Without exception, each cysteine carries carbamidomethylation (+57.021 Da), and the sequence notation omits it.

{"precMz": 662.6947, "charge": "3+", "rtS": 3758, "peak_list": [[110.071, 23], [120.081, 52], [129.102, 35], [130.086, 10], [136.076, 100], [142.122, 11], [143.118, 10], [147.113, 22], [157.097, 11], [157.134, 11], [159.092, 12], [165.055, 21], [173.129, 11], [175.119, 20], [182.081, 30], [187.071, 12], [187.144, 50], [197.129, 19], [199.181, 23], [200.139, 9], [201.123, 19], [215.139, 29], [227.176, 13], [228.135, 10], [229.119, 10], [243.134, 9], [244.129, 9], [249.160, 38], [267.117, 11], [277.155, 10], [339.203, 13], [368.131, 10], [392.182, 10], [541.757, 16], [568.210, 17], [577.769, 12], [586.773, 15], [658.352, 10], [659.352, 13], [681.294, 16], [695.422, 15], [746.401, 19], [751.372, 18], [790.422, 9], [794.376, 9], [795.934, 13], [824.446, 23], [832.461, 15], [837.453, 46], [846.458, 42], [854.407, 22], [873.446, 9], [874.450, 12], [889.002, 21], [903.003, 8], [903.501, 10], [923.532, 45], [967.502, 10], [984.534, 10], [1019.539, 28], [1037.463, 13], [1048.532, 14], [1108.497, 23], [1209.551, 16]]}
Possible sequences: {"RPLSIAGIDPERGEVTIY": 0.90}
Theoretical neutral mass: 1985.0582 Da
Matched intensity: 29%
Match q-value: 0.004
Protein: Dihydroorotate dehydrogenase electron transfer subunit (GQ588_11225, A0A857DLA3)
Protein's organism: Dehalobacter restrictus
Measured neutral mass: 1985.062 Da
Order not fixed by the main ion series: R1-G7, I8-D9, P10-E11, R12-E14
Assigned peaks: [(136.076, "imm(Y)"), (175.119, "b3-H2O²⁺"), (182.081, "y1"), (277.155, "y2-H2O"), (695.422, "b7"), (746.401, "b14²⁺"), (795.934, "b15²⁺"), (837.453, "y7"), (846.458, "b16²⁺"), (903.003, "b17²⁺"), (903.501, "b17²⁺ M+1"), (923.532, "b9")]

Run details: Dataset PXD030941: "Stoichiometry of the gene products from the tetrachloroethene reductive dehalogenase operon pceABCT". The sample comes from Dehalobacter restrictus. Cleaved with trypsin. Data were collected with HCD fragmentation on Orbitrap Exploris 480.